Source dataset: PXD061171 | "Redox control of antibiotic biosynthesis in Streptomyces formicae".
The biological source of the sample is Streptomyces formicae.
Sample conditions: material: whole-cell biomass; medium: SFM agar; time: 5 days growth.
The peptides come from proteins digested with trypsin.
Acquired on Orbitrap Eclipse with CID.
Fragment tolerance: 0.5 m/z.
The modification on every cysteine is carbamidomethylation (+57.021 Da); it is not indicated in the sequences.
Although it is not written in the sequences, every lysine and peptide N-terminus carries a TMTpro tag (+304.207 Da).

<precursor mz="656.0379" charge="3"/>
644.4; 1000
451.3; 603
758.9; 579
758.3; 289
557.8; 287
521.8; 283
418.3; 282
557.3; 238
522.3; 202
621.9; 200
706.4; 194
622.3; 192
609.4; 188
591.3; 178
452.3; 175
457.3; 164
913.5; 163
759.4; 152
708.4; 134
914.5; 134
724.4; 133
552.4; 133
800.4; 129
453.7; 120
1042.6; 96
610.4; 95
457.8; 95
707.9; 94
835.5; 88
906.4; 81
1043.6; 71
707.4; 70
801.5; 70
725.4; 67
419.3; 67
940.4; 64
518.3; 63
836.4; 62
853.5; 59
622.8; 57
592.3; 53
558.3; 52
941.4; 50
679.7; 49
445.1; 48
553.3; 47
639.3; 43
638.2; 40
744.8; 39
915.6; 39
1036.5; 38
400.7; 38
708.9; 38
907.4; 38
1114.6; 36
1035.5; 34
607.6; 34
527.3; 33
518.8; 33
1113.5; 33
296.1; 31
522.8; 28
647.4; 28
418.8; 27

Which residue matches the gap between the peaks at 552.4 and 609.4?
That is a gap of 57.0, so it matches glycine (G) (residue mass 57.0).

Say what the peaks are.
* 451.3 = y1
* 758.9 = b12²⁺
* 521.8 = b7²⁺
* 418.3 = b1
* 557.3 = b8²⁺
* 621.9 = b9²⁺
* 706.4 = y4-H2O
* 609.4 = y3
* 591.3 = y3-H2O
* 452.3 = y1 M+1
* 457.3 = b6²⁺
* 913.5 = b6
* 708.4 = b11²⁺
* 724.4 = y4
* 552.4 = y2
* 800.4 = b5
* 453.7 = y6-H2O²⁺
* 1042.6 = b7
* 610.4 = y3 M+1
* 835.5 = y5-H2O
* 906.4 = y6-H2O
* 1043.6 = b7 M+1
* 801.5 = b5 M+1
* 725.4 = y4 M+1
* 853.5 = y5
* 553.3 = y2 M+1
* 1036.5 = y7-NH3
* 1035.5 = y7-H2O
* 527.3 = y7²⁺
* 1113.5 = b8

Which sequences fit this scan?
LPGDLIEAEDGTK (very high)

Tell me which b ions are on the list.
b1, b5, b6, b7, b8, b9, b11 and b12.

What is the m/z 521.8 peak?
Ion b7²⁺ is the peak at m/z 521.8: the first 7 residues (LPGDLIE), charge 2+.

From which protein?
Methionine--tRNA ligase (metG, A0A291QCJ5), residues 149 to 161.

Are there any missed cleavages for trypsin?
None.